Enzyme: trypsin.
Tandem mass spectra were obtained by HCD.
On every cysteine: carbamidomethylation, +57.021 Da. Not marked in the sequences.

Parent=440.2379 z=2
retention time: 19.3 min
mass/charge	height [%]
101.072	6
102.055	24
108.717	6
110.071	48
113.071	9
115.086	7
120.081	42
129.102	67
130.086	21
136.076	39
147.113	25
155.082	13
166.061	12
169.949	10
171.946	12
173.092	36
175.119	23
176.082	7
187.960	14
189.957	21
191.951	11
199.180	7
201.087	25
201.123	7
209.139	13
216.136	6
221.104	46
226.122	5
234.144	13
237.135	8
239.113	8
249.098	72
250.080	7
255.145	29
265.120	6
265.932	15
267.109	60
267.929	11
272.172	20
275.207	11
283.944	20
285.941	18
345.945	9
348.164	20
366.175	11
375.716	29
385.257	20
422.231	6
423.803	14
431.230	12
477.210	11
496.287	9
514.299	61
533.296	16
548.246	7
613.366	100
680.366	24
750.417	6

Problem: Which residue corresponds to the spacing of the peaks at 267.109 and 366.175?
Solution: The two peaks differ by 99.066; this matches valine (V), residue mass 99.068.

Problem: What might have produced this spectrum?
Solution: EHVELPR (0.99)

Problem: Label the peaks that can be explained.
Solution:
y1 +R 175.119
y2 +P 272.172
y3 +L 385.257
y4 +E 514.299
y5 +V 613.366
y6++ +H 375.716
b2 +EH 267.109
b3 +V 366.175
y2-NH3 255.145
y4-H2O 496.287
b2-H2O 249.098
b3-H2O 348.164
b4-H2O 477.210
a1 102.055
a2 239.113
p-H2O++ 431.230
internal HV-CO 209.139
internal HV 237.135
imm. H 110.071

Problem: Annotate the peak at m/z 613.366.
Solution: m/z: 613.366 | Ion: y5 | Description: the last 5 residues (VELPR), charge 1+